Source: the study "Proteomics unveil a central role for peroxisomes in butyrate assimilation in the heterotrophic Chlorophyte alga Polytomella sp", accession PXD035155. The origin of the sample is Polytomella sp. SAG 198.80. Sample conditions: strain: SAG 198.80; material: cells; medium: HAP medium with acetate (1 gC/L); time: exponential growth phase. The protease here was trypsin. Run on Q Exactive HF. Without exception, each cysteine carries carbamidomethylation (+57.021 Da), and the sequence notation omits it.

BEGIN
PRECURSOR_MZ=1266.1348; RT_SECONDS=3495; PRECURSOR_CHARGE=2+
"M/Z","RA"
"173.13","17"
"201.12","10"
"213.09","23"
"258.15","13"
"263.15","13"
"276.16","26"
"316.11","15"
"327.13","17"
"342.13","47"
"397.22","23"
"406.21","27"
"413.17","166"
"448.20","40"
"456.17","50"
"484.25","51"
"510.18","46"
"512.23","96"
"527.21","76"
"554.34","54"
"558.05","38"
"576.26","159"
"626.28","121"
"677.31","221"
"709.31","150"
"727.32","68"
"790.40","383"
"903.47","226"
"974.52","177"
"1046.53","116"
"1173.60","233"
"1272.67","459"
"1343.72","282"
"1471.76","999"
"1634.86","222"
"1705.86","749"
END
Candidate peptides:
#1 SINPDEAVAYGAAVQAAILTGAGDEK: 75%
#2 SINPDEAVAYGAAVQAAILTGEGGEK: 25%
Neutral mass: 2530.255 Da
Peak assignments, assuming the first: {"a2": 173.13, "b2": 201.12, "internal PD": 213.09, "y2-H2O": 258.15, "y2": 276.16, "internal DEA": 316.11, "internal PDE": 342.13, "internal PDEA": 413.17, "y4": 448.20, "internal NPDE": 456.17, "internal PDEAV": 512.23, "y6": 576.26, "y7": 677.31, "b7-H2O": 709.31, "b7": 727.32, "y8": 790.40, "y9": 903.47, "y10": 974.52, "y12": 1173.60, "y13": 1272.67, "y14": 1343.72, "y16": 1471.76, "y17": 1634.86, "y18": 1705.86}